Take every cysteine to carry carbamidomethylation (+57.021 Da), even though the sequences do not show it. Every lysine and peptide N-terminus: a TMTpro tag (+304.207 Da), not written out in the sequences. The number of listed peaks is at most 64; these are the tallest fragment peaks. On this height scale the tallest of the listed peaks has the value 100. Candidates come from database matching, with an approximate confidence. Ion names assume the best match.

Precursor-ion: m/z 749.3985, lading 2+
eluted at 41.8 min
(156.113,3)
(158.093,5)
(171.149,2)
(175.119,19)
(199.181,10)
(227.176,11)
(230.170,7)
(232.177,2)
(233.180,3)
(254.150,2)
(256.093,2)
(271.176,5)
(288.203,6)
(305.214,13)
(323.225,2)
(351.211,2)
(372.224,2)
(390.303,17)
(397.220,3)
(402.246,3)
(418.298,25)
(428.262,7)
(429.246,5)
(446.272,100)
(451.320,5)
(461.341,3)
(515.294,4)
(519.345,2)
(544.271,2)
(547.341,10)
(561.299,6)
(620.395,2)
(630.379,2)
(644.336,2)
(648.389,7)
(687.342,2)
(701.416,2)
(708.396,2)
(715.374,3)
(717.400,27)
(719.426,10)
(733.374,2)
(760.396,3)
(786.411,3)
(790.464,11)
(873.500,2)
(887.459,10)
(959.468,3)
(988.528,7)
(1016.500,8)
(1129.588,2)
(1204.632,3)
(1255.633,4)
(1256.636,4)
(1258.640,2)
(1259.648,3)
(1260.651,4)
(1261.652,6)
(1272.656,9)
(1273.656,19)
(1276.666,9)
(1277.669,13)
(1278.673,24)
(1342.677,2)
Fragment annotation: 175.119 is y1 +R, 288.203 is y2 +L, 446.272 is y4 +GT, 561.299 is y5 +D, 418.298 is b1 +I, 547.341 is b2 +E, 648.389 is b3 +T, 719.426 is b4 +A, 790.464 is b5 +A, 158.093 is y1-NH3, 271.176 is y2-NH3, 372.224 is y3-NH3, 428.262 is y4-H2O, 429.246 is y4-NH3, 544.271 is y5-NH3, 644.336 is y6-CH4SO, 715.374 is y7-CH4SO, 786.411 is y8-CH4SO, 887.459 is y9-CH4SO, 1016.500 is y10-CH4SO, 630.379 is b3-H2O, 701.416 is b4-H2O, 873.500 is b6-CH4SO, 988.528 is b7-CH4SO, 390.303 is a1, 519.345 is a2, 620.395 is a3, 717.400 is p-CH4SO^2, 305.214 is intact tag
Peptide call: IETAAM[Oxidation]DGTLR
Est. probability: 99%
Molecular formula: C56[13C]7H109N15[15N]2O22S
Error: -0.3 ppm
Backbone bonds with an ion: 9 of 10
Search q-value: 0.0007
Stretches of unproven order: G8-T9

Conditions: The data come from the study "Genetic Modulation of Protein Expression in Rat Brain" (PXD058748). The specimen is from Rattus norvegicus. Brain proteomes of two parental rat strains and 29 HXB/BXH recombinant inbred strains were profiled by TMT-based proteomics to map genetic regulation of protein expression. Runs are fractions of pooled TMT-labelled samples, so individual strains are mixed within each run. Sample conditions: material: whole brain. Proteins were digested with trypsin. Recorded with HCD fragmentation (instrument: Orbitrap Fusion).